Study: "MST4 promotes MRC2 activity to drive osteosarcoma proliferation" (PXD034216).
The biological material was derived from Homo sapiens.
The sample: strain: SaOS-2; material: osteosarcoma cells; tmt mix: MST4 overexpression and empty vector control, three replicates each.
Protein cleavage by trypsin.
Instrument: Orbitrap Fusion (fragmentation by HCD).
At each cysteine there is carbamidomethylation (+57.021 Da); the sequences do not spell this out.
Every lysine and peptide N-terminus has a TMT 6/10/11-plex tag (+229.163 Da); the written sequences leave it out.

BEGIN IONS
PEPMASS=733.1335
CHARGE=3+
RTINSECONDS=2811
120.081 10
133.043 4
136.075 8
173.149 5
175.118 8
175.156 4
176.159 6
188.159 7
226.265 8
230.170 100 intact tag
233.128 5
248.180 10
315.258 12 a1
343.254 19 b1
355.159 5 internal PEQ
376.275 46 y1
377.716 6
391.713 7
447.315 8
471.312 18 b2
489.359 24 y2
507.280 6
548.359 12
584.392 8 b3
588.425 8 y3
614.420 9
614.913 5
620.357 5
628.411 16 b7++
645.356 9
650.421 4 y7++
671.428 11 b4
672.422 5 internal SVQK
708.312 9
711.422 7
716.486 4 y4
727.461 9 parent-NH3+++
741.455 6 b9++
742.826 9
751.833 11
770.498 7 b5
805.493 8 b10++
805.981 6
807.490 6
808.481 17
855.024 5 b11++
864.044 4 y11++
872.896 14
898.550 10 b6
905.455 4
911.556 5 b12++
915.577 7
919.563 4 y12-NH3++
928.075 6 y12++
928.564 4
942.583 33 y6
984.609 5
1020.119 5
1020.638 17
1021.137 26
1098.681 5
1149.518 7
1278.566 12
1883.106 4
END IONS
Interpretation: LQLSVQKPEQVIK (prob. 0.99)
Mods: only the fixed ones; Formula: C92[13C]12H180N21[15N]3O26; Share of listed intensity explained: 54%; Cleavages seen: 11 of 12; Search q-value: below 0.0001; Protein: Mediator of RNA polymerase II transcription subunit 28 (MED28, Q9H204); Species: Homo sapiens; Neutral mass: 2196.379 Da; Order not fixed by the main ion series: P8-E9